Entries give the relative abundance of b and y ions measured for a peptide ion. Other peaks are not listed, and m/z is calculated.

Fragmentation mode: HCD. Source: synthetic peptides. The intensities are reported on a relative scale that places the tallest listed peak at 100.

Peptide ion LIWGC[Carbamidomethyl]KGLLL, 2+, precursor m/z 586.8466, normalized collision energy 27
132.102 13 y1
227.175 36 b2
245.186 17 y2
408.215 8 b7++
413.255 3 b3
464.757 8 b8++
470.276 3 b4
473.763 45 y8++
521.299 4 b9++
530.305 5 y9++
543.386 3 y5
703.417 5 y6
758.402 1 b6
760.439 30 y7
815.423 31 b7
928.507 39 b8
946.518 100 y8
1041.591 12 b9
1059.602 3 y9

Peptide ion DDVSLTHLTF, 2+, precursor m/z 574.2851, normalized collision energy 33
166.086 51 y1
231.061 100 b2
267.134 18 y2
330.130 19 b3
417.162 10 b4
517.277 26 y4
618.325 24 y5
631.293 3 b6
731.409 16 y6
768.352 16 b7
818.441 78 y7
881.436 13 b8
917.509 12 y8
982.484 13 b9
1032.536 6 y9

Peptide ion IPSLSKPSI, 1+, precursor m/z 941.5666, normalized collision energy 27
211.144 3 b2
298.176 10 b3
316.187 6 y3
411.260 11 b4
444.282 10 y4
498.292 19 b5
531.314 8 y5
626.387 100 b6
644.398 3 y6
723.440 4 b7
731.430 4 y7
810.472 5 b8
828.483 11 y8

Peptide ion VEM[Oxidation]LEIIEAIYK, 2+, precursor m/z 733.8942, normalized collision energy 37
147.113 39 y1
229.118 68 b2
310.176 100 y2
376.154 58 b3
423.260 31 y3
489.238 9 b4
494.297 48 y4
618.280 8 b5
623.340 39 y5
731.364 4 b6
736.424 45 y6
844.448 1 b7
849.508 37 y7
978.551 30 y8
1091.635 19 y9
1238.670 2 y10

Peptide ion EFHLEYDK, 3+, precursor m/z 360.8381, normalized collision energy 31
147.113 74 y1
213.105 2 y3++
262.140 100 y2
402.698 20 y6++
414.177 5 b3
425.203 39 y3
476.232 3 y7++
527.261 7 b4
554.246 9 y4
667.330 14 y5
804.389 2 y6

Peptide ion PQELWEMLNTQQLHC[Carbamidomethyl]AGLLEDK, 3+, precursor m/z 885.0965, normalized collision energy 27
147.113 28 y1
226.119 100 b2
262.140 35 y2
355.161 97 b3
391.182 17 y3
468.245 71 b4
504.266 16 y4
521.753 11 y9++
642.324 8 y11++
654.325 20 b5
674.372 10 y6
745.409 9 y7
756.877 13 y13++
783.367 20 b6
813.899 29 y14++
870.441 41 y15++
905.440 30 y8
914.408 8 b7
935.961 42 y16++
1000.482 52 y17++
1027.492 14 b8
1042.499 40 y9
1093.522 70 y18++
1150.064 26 y19++
1155.583 16 y10
1214.585 62 y20++
1283.641 10 y11
1626.790 10 y14

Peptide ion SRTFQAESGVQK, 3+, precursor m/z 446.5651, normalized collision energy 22
147.113 8 y1
244.140 3 b2
246.632 2 b4++
259.650 10 y5++
275.171 9 y2
310.661 42 b5++
324.172 10 y6++
345.188 5 b3
346.180 20 b6++
359.690 5 y7++
374.240 3 y3
410.701 14 b7++
431.261 24 y4
454.217 4 b8++
492.257 42 b4
518.293 100 y5
547.777 1 y10++
596.291 2 b11++
620.315 47 b5
647.336 58 y6
691.352 35 b6
718.373 67 y7
820.395 6 b7
846.432 1 y8
964.448 2 b9
1063.517 2 b10

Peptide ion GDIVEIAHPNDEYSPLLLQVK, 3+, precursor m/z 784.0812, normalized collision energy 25
147.113 9 y1
286.140 58 b3
374.240 7 y3
385.208 21 b4
405.776 56 y7++
449.292 15 y8++
487.324 13 y4
514.251 14 b5
600.408 13 y5
627.335 7 b6
645.802 12 b12++
698.372 8 b7
713.492 5 y6
727.333 11 b13++
758.406 26 y13++
770.849 13 b14++
810.545 70 y7
826.936 22 y14++
835.431 11 b8
862.454 24 y15++
897.577 40 y8
918.996 42 y16++
983.518 100 y17++
1033.052 27 y18++
1060.640 12 y9
1290.596 11 b12
1453.659 7 b13
1515.805 11 y13
1540.691 7 b14

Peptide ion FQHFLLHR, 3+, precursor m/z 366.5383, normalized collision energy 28
156.593 13 y2++
175.119 60 y1
207.100 2 b3++
213.135 8 y3++
269.677 4 y4++
276.134 9 b2
280.634 2 b4++
312.178 96 y2
337.176 1 b5++
343.211 8 y5++
411.740 78 y6++
413.193 41 b3
425.262 100 y3
475.770 3 y7++
538.346 68 y4
560.262 14 b4
673.346 8 b5
685.414 78 y5
786.430 1 b6
822.473 1 y6